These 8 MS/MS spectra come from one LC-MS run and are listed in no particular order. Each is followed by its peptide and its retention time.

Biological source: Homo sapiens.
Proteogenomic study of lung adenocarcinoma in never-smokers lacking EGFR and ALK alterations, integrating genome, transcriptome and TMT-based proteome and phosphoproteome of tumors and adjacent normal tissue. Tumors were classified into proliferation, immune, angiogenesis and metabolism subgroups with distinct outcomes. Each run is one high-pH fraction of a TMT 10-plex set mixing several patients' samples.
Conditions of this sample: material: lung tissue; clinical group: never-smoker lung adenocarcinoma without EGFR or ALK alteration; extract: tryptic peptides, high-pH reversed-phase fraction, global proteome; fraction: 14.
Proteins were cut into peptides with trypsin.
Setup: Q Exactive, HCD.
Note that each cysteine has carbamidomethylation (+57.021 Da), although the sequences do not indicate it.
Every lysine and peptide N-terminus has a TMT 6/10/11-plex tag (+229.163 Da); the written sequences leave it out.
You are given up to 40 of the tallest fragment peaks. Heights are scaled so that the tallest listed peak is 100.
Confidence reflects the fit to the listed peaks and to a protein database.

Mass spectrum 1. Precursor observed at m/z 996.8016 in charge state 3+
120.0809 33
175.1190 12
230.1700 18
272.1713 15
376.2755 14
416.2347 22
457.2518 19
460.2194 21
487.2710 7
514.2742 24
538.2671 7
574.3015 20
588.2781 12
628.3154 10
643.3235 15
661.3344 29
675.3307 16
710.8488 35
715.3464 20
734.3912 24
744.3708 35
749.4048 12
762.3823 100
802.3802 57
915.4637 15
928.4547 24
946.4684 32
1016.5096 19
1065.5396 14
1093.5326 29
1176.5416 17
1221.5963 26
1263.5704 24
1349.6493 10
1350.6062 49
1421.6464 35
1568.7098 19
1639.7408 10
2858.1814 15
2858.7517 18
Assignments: {"175.12": "y1 +R", "457.25": "y4 +PGQ", "514.27": "y5 +G", "628.32": "y6 +N", "715.35": "y7 +S", "802.38": "y8 +S", "915.46": "y9 +I", "1016.51": "y10 +T", "1176.54": "y11 +C", "1263.57": "y12 +S", "1350.61": "y13 +S", "1421.65": "y14 +A", "1568.71": "y15 +F", "1639.74": "y16 +A", "416.23": "b2 +AD", "487.27": "b3 +A", "574.30": "b4 +S", "661.33": "b5 +S", "762.38": "b6 +T", "946.47": "b8 +PS", "1093.53": "b9 +F", "1221.60": "b10 +Q", "1349.65": "b11 +Q", "643.32": "b5-H2O", "744.37": "b6-H2O", "928.45": "b8-H2O", "734.39": "a6", "1065.54": "a9", "460.22": "PSFQ internal", "588.28": "PSFQQ internal", "120.08": "imm(F)", "230.17": "tag ion"}
Top candidate: ADASSTPSFQQAFASSCTISSNGPGQR, 99%
RT: 148.1 min

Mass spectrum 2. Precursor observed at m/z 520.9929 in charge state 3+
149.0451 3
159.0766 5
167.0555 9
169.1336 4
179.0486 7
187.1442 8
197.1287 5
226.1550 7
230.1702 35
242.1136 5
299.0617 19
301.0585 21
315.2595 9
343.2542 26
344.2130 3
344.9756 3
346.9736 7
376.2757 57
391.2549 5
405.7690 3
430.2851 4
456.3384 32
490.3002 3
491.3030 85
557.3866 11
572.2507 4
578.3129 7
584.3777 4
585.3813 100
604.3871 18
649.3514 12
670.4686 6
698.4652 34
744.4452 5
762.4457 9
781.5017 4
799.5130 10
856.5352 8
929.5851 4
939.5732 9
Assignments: {"376.28": "y1 +K", "491.30": "y2 +D", "604.39": "y3 +I", "343.25": "b1 +L", "456.34": "b2 +L", "585.38": "b3 +E", "698.47": "b4 +L", "799.51": "b5 +T", "856.54": "b6 +G", "344.21": "y4-H2O^2+", "744.45": "y5-H2O", "781.50": "b5-H2O", "939.57": "b7-H2O", "315.26": "a1", "557.39": "a3", "670.47": "a4", "159.08": "TG internal", "230.17": "tag ion"}
Top candidate: LLELTGTIDK, 99%
RT: 163.6 min

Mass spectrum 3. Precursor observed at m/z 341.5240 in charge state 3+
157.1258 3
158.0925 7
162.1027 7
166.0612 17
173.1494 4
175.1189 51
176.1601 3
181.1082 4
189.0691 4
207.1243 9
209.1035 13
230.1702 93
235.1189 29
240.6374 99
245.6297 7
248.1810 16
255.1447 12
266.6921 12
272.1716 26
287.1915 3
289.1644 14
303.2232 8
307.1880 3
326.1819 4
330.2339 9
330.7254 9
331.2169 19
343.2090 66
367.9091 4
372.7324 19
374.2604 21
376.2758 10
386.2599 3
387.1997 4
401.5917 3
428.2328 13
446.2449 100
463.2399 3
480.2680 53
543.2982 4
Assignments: {"175.12": "y1 +R", "272.17": "y2 +P", "343.21": "y3 +A", "480.27": "y4 +H", "240.64": "y4^2+", "289.16": "y5^2+ +P", "331.22": "b1 +T", "446.24": "b2 +D", "543.30": "b3 +P", "158.09": "y1-NH3", "255.14": "y2-NH3", "326.18": "y3-NH3", "463.24": "y4-NH3", "428.23": "b2-H2O", "303.22": "a1", "181.11": "HA-CO internal", "207.12": "PH-CO internal", "209.10": "HA internal", "235.12": "PH internal", "230.17": "tag ion"}
Top candidate: TDPHAPR, 99%
RT: 61.2 min

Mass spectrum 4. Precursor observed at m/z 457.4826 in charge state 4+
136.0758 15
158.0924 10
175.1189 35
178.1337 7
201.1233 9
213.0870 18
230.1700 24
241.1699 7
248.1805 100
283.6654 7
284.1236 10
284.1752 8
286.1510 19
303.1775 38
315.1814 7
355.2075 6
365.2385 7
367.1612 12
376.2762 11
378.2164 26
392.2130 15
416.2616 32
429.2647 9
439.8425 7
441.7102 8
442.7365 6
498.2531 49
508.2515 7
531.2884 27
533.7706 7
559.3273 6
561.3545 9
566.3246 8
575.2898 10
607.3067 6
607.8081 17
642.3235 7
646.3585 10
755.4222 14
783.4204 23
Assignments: {"175.12": "y1 +R", "303.18": "y2 +Q", "416.26": "y3 +L", "531.29": "y4 +D", "559.33": "b3 +LSE", "646.36": "b4 +S", "783.42": "b5 +H", "392.21": "b5^2+", "498.25": "b7^2+ +PD", "533.77": "b8^2+ +A", "158.09": "y1-NH3", "286.15": "y2-NH3", "642.32": "y5-H2O", "575.29": "b9-H2O^2+", "755.42": "a5", "213.09": "PD internal", "284.12": "PDA internal", "230.17": "tag ion"}
Top candidate: LSESHPDATEDLQR, 99%
RT: 80.5 min

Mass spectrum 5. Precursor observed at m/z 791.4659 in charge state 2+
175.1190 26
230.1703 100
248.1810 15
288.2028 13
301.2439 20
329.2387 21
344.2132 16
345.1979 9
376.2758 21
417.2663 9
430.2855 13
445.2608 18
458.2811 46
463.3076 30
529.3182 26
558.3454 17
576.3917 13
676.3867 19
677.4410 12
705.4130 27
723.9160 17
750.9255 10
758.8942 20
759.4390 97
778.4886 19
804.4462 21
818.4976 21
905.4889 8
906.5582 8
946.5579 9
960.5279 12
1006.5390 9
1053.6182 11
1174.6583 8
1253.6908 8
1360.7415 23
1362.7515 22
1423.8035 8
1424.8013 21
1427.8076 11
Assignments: {"376.28": "y1 +K", "463.31": "y2 +S", "576.39": "y3 +I", "677.44": "y4 +T", "778.49": "y5 +T", "1053.62": "y7 +FQ", "1253.69": "y9 +EA", "329.24": "b1 +V", "458.28": "b2 +E", "529.32": "b3 +A", "676.39": "b4 +F", "804.45": "b5 +Q", "905.49": "b6 +T", "1006.54": "b7 +T", "445.26": "y6-NH3^2+", "301.24": "a1", "430.29": "a2", "230.17": "tag ion"}
Top candidate: VEAFQTTISK, 99%
RT: 143.8 min

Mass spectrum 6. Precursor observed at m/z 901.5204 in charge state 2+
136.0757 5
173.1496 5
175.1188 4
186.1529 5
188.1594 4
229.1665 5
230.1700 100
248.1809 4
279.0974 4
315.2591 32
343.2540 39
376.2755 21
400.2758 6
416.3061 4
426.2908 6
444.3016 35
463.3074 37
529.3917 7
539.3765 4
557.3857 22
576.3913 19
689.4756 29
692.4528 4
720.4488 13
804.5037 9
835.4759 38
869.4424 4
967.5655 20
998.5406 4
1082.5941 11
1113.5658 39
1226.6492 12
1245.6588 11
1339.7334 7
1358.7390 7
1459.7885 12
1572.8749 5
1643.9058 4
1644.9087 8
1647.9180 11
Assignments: {"376.28": "y1 +K", "463.31": "y2 +S", "576.39": "y3 +L", "689.48": "y4 +L", "804.50": "y5 +D", "967.57": "y6 +Y", "1082.59": "y7 +D", "1245.66": "y8 +Y", "1358.74": "y9 +L", "1459.79": "y10 +T", "343.25": "b1 +I", "444.30": "b2 +T", "557.39": "b3 +L", "720.45": "b4 +Y", "835.48": "b5 +D", "998.54": "b6 +Y", "1113.57": "b7 +D", "1226.65": "b8 +L", "1339.73": "b9 +L", "426.29": "b2-H2O", "539.38": "b3-H2O", "315.26": "a1", "416.31": "a2", "529.39": "a3", "692.45": "a4", "279.10": "YD internal", "136.08": "imm(Y)", "230.17": "tag ion"}
Top candidate: ITLYDYDLLSK, 99%
RT: 170.3 min

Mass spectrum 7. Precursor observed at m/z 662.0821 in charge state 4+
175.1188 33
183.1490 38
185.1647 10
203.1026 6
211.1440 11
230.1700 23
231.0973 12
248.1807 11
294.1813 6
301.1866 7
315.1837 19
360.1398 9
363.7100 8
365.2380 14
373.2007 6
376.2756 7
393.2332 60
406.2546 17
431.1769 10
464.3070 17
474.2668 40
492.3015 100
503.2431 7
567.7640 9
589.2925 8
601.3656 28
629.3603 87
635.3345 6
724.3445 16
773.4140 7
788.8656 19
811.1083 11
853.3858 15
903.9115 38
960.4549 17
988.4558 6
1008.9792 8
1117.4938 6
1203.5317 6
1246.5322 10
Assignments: {"175.12": "y1 +R", "474.27": "y4 +GLE", "589.29": "y5 +D", "373.20": "y6^2+ +R", "503.24": "y8^2+ +ME", "567.76": "y9^2+ +E", "724.34": "y12^2+ +AIE", "788.87": "y13^2+ +E", "853.39": "y14^2+ +E", "903.91": "y15^2+ +T", "960.45": "y16^2+ +L", "1008.98": "y17^2+ +P", "393.23": "b1 +Y", "492.30": "b2 +V", "629.36": "b3 +H", "315.18": "b3^2+", "363.71": "b4^2+ +P", "635.33": "b9^2+", "988.46": "y8-NH3", "1117.49": "y9-NH3", "1246.53": "y10-NH3", "365.24": "a1", "464.31": "a2", "601.37": "a3", "183.15": "PL-CO internal", "203.10": "TE-CO internal", "211.14": "PL internal", "231.10": "TE internal", "360.14": "TEE internal", "431.18": "TEEA internal", "230.17": "tag ion"}
Top candidate: YVHPLTEEAIEEMERDGLER, 99%
RT: 153.7 min

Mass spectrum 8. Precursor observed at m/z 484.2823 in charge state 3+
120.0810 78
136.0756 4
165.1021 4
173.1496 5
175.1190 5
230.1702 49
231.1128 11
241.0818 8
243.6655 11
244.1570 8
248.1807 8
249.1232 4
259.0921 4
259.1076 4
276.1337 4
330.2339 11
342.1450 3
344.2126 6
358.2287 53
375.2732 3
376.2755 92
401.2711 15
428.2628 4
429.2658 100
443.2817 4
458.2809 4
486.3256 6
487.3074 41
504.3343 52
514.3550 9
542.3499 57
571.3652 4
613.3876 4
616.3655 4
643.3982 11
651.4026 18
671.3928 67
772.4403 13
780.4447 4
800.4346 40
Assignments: {"376.28": "y1 +K", "504.33": "y2 +Q", "651.40": "y3 +F", "780.44": "y4 +E", "358.23": "b1 +Q", "429.27": "b2 +A", "542.35": "b3 +L", "671.39": "b4 +E", "800.43": "b5 +E", "486.33": "y2-H2O", "487.31": "y2-NH3", "244.16": "y2-NH3^2+", "330.23": "a1", "401.27": "a2", "514.36": "a3", "643.40": "a4", "772.44": "a5", "241.08": "EE-H2O internal", "259.09": "EE internal", "276.13": "FQ internal", "120.08": "imm(F)", "230.17": "tag ion"}
Top candidate: QALEEFQK, 99%
RT: 134.1 min